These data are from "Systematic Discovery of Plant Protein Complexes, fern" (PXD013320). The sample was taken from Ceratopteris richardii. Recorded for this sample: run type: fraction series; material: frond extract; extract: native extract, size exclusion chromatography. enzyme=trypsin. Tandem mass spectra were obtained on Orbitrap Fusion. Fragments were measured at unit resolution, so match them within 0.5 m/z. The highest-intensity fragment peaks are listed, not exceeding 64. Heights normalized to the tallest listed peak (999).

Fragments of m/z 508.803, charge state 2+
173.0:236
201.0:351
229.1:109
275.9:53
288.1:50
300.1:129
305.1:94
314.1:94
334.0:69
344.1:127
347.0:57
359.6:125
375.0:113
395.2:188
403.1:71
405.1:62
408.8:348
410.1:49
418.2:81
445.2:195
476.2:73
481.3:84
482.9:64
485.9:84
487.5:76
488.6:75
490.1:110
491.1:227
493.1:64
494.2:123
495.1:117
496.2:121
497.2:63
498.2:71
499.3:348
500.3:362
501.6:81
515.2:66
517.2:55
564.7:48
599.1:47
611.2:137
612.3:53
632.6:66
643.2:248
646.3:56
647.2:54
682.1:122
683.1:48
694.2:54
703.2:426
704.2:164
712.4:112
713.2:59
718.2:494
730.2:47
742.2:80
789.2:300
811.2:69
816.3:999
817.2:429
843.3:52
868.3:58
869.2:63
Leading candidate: SIIGEVITGK, 99%
Chemical formula: C45H81N11O15
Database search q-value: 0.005
From protein: Photosystem II 22 kDa protein, chloroplastic (KP509_36G021200, A0A8T2QA93)
Location: 213-222
Specificity: one end was not made by the enzyme
Annotation: 173.0: a2, 201.0: b2, 288.1: y3-NH3, 305.1: y3, 314.1: b3, 408.8: y8 2+, 418.2: y4, 517.2: y5, 599.1: b6, 646.3: y6, 694.2: b7-H2O, 703.2: y7, 704.2: y7 13C, 712.4: b7, 713.2: b7 13C, 816.3: y8, 817.2: y8 13C